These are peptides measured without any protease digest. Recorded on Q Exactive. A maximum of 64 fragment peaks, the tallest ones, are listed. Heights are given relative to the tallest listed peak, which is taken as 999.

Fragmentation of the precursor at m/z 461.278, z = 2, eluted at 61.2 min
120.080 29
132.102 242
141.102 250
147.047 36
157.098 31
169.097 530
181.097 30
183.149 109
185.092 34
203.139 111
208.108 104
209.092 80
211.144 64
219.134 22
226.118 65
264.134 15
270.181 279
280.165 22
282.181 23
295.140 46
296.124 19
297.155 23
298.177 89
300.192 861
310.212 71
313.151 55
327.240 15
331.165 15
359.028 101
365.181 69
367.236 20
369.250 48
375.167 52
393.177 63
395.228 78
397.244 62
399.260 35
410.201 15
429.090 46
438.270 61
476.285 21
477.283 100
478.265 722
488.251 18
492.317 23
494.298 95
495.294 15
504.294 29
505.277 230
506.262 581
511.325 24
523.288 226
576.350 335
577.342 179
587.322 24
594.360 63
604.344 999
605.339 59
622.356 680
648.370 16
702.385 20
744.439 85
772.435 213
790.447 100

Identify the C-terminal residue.
It is leucine or isoleucine (L/I).

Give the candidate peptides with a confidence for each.
QPSPIVPAL, 99%

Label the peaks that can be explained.
y1 132.102 | internal PA-28 141.102 | internal PS-28 157.098 | internal PA 169.097 | internal PI-28 183.149 | internal PS 185.092 | y2 203.139 | b2-18 208.108 | b2-17 209.092 | internal PI 211.144 | b2 226.118 | internal SPI-18 280.165 | y3-18 282.181 | b3-18 295.140 | b3-17 296.124 | internal SPI 298.177 | y3 300.192 | internal PIV 310.212 | b3 313.151 | b4-17 393.177 | internal PSPI 395.228 | internal SPIV 397.244 | y4 399.260 | b4 410.201 | internal PSPIV 494.298 | a5 495.294 | b5-18 505.277 | b5-17 506.262 | b5 523.288 | a6 594.360 | b6-18 604.344 | b6 622.356 | b7-17 702.385 | b8-18 772.435 | b8 790.447

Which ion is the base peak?
The m/z 604.344 peak is b6-18, meaning the first 6 residues (QPSPIV), charge 1+ after loss of water.

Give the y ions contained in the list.
y1, y2, y3 and y4.

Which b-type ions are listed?
b2, b3, b4, b5, b6 and b8.